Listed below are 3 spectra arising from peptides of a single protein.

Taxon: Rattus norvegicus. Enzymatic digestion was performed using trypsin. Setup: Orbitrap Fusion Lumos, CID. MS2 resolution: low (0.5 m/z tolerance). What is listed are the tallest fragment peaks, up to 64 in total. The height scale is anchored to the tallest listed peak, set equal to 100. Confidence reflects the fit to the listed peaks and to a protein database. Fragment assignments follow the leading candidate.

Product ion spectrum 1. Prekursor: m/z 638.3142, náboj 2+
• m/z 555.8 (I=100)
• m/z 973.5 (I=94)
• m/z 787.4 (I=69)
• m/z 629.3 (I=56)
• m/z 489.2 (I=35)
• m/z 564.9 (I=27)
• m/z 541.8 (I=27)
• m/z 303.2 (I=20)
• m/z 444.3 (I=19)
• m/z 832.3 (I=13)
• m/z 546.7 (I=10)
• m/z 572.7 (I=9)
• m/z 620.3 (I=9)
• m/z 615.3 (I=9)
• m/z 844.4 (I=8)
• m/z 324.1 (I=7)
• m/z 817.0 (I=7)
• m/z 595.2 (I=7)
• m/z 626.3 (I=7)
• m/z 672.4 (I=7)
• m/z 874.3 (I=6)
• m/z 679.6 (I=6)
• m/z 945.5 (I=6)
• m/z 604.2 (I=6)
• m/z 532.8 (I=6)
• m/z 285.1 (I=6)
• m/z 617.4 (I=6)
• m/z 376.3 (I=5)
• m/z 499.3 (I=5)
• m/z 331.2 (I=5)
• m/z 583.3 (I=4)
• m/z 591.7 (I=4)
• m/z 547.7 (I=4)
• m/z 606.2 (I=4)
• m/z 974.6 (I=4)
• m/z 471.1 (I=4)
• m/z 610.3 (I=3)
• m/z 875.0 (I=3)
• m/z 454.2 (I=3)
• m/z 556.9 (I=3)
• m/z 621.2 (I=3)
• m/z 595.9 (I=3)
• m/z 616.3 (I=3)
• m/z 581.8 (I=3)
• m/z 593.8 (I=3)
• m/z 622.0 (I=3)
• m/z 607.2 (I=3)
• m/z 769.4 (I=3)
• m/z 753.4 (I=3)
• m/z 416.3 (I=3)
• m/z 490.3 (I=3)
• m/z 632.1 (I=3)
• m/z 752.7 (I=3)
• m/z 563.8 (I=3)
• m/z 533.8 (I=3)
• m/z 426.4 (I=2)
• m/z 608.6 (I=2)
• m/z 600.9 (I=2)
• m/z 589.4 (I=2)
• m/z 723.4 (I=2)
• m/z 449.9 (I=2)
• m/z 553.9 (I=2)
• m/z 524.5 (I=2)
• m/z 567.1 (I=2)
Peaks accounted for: y2 = 303.2, y4 = 489.2, y5 = 604.2, y7 = 832.3, b1 = 331.2, b2 = 444.3, b4 = 672.4, b5 = 787.4, b6 = 844.4, b7 = 973.5, b8²⁺ = 555.8, b2-H2O = 426.4, b5-H2O = 769.4, a2 = 416.3, prec-H2O²⁺ = 629.3, y4 isotope = 490.3, b7 isotope = 974.6
Peptide matches: {"(tmt)-TIPMDGEHF": 0.99}

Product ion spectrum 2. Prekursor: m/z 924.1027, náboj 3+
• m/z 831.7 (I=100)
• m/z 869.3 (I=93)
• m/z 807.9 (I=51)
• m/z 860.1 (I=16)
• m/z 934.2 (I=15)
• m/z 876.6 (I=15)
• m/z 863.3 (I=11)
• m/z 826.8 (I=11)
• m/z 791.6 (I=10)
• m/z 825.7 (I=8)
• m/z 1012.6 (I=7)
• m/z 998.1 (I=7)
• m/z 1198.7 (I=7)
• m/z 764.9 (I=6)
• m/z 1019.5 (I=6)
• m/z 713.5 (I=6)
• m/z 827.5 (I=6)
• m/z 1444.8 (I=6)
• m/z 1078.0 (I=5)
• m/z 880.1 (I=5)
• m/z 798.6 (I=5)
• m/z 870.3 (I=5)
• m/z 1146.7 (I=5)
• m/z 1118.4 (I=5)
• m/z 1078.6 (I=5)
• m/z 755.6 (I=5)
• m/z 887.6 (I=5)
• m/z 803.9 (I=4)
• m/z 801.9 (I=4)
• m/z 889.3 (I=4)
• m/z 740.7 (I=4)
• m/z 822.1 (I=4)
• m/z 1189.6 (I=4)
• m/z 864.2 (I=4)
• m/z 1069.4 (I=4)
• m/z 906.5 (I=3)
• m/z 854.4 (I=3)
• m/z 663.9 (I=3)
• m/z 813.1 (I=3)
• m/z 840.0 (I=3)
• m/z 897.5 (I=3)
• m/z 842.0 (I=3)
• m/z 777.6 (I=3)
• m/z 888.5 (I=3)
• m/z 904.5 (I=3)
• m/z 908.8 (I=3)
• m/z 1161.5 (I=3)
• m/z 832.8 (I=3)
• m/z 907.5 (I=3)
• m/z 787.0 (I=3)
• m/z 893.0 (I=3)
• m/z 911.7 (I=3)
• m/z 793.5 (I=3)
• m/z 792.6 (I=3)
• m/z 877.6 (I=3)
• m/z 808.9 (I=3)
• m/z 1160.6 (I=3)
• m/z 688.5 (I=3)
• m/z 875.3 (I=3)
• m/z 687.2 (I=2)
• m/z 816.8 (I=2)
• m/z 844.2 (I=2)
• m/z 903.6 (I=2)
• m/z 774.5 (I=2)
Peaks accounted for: y7 = 904.5, y8 = 1019.5, y10 = 1189.6, y11²⁺ = 663.9, b5 = 713.5, b8 = 1012.6, b10 = 1198.7, b12 = 1444.8, b13²⁺ = 791.6, b15²⁺ = 876.6, b16²⁺ = 934.2, b17²⁺ = 998.1, b20³⁺ = 807.9, b21³⁺ = 831.7, b22³⁺ = 869.3, b22-H2O³⁺ = 863.3, b14²⁺ or b6 = 826.8
Peptide matches: {"(tmt)-SPSIVLADADMDHAVDQC(cam)HEALF": 0.99}

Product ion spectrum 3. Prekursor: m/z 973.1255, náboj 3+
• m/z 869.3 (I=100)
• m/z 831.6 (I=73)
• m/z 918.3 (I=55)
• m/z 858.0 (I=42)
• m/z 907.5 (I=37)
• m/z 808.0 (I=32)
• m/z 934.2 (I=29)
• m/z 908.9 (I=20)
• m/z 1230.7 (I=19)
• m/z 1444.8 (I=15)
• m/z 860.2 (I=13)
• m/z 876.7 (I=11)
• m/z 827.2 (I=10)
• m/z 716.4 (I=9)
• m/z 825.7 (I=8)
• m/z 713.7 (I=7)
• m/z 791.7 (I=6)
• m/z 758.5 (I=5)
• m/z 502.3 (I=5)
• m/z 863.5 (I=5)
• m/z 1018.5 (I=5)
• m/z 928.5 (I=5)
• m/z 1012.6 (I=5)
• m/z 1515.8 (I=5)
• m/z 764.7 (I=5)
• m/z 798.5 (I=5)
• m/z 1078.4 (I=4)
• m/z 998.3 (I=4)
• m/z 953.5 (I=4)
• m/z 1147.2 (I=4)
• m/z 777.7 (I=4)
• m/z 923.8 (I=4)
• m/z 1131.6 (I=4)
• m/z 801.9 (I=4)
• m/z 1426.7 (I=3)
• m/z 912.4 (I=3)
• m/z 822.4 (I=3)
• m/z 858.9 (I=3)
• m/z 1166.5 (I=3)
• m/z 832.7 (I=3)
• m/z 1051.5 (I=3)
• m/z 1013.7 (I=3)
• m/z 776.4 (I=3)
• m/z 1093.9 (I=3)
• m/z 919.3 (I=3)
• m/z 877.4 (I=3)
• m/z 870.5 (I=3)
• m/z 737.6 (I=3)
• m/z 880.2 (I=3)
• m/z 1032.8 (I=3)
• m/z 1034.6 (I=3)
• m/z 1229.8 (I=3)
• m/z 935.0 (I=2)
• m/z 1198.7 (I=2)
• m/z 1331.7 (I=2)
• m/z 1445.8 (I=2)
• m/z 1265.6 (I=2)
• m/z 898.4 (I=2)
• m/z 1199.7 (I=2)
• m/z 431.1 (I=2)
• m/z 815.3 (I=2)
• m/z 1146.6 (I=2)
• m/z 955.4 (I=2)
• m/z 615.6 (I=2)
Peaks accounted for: y8 = 1051.5, y9 = 1166.5, y10 = 1265.6, y12²⁺ = 737.6, y14²⁺ = 860.2, y16²⁺ = 953.5, b8 = 1012.6, b10 = 1198.7, b12 = 1444.8, b13²⁺ = 791.7, b14²⁺ = 827.2, b15²⁺ = 876.7, b16²⁺ = 934.2, b17²⁺ = 998.3, b20³⁺ = 808.0, b21³⁺ = 831.6, b22³⁺ = 869.3, y8-NH3 = 1034.6, y15-H2O²⁺ = 908.9, b12-H2O = 1426.7, b21-H2O³⁺ = 825.7, y15²⁺ or b23³⁺ = 918.3, b8 isotope = 1013.7, b10 isotope = 1199.7, b12 isotope = 1445.8
Peptide matches: {"(tmt)-SPSIVLADADMDHAVDQC(cam)HEALFF": 0.99}

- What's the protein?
  Aldehyde dehydrogenase X, mitochondrial (Aldh1b1, Q66HF8).

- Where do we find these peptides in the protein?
  TIPMDGEHF (162-170), SPSIVLADADMDHAVDQCHEALF (292-314), SPSIVLADADMDHAVDQCHEALFF (292-315).

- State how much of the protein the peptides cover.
  33 of its 519 residues (6%).